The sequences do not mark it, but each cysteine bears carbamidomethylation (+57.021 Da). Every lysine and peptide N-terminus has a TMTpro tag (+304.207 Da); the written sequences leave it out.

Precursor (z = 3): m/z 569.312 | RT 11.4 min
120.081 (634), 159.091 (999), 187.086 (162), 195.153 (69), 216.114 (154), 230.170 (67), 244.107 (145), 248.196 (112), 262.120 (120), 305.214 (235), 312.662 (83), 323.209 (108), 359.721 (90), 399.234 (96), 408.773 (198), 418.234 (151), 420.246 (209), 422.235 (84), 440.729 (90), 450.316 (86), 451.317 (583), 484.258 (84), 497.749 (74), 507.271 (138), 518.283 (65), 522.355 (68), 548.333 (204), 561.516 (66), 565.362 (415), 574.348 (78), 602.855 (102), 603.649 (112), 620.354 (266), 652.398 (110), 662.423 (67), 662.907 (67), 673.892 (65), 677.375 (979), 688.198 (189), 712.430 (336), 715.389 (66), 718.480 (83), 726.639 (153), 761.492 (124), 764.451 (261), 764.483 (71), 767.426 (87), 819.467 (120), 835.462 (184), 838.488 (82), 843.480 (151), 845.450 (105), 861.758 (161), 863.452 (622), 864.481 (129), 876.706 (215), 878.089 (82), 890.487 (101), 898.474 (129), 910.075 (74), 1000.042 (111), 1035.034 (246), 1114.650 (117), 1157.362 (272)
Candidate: DSLGWMFNK
Posterior probability: 0.99
PTMs: only the fixed ones | Molecular formula: C66[13C]14H122N14[15N]4O20S | Theoretical neutral mass: 1704.9155 Da | Intensity explained: 56% | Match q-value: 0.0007 | Organism: Homo sapiens | Measured neutral mass: 1704.914 Da | Order not fixed by the main ion series: none
Marked peaks: [(451.317, "y1"), (565.362, "y2"), (712.430, "y3"), (843.480, "y4"), (422.235, "y4^2+"), (420.246, "b1"), (507.271, "b2"), (620.354, "b3"), (677.375, "b4"), (863.452, "b5"), (548.333, "y2-NH3"), (845.450, "b5-H2O"), (835.462, "a5"), (216.114, "internal GW-CO"), (244.107, "internal GW"), (262.120, "internal FN"), (120.081, "Imm-F"), (159.091, "Imm-W"), (305.214, "intact tag")]

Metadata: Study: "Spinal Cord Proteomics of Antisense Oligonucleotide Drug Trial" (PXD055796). The sample material stems from Homo sapiens. Digestion protease: trypsin. Mass spectrometer Orbitrap Astral, fragmentation HCD.